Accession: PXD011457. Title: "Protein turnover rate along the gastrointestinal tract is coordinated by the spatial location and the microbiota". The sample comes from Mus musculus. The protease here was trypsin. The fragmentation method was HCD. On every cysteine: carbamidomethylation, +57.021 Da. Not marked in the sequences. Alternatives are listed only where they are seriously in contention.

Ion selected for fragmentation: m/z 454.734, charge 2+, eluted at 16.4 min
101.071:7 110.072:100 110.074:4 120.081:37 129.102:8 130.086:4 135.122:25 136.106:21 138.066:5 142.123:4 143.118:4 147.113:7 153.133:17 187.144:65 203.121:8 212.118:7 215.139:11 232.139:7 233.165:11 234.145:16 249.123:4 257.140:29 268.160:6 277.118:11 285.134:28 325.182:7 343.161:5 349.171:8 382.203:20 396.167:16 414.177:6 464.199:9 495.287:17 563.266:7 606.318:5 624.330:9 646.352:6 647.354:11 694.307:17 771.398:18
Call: HFELGGDK[+6.0201] - very strong
Calculated mass: 907.4495 Da
Intensity explained: 63%
Bond coverage: 7 of 7
Residues whose order the peaks leave open: none
Labelled peaks:
mz,ion
153.133,y(1)
268.160,y(2)
325.182,y(3)
382.203,y(4)
495.287,y(5)
624.330,y(6)
771.398,y(7)
285.134,b(2)
414.177,b(3)
135.122,y(1)-H2O
136.106,y(1)-NH3
606.318,y(6)-H2O
396.167,b(3)-H2O
257.140,a(2)
249.123,internal FE-CO
277.118,internal FE
343.161,internal LGGD
110.072,immonium H
120.081,immonium F